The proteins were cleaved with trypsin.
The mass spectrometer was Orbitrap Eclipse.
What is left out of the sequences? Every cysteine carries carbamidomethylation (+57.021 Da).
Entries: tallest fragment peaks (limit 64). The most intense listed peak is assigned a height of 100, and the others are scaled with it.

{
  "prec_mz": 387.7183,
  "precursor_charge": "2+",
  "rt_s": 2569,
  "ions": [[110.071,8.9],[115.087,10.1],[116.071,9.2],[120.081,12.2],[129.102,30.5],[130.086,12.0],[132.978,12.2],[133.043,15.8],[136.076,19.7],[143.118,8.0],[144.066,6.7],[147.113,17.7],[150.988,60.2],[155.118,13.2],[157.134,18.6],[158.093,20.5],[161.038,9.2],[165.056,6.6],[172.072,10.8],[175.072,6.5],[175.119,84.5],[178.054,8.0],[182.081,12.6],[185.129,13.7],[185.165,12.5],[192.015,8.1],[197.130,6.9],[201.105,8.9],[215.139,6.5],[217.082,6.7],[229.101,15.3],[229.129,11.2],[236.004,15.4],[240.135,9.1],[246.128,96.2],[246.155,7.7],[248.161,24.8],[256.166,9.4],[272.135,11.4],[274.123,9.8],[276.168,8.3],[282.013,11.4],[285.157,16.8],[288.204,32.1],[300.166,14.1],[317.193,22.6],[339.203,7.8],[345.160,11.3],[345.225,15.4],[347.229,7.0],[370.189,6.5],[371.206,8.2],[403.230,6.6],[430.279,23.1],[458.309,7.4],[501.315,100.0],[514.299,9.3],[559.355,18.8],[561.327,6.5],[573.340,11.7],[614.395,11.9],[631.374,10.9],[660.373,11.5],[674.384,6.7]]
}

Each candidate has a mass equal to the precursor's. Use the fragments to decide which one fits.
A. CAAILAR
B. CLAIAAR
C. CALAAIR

Option B. Number of matched b and y ions: 3 for A, 8 for B and 5 for C.

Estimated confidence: 0.99
Fragment ions: y(5) (501.315); a(2) (246.128); y(1) (175.119); y(4) (430.279); y(3) (317.193); y(1)-NH3 (158.093); a(1) (133.043); y(3)-NH3 (300.166); y(6) (614.395); b(3) (345.160); y(2)-NH3 (229.129); b(2) (274.123); internal-AIA (256.166); y(2) (246.155)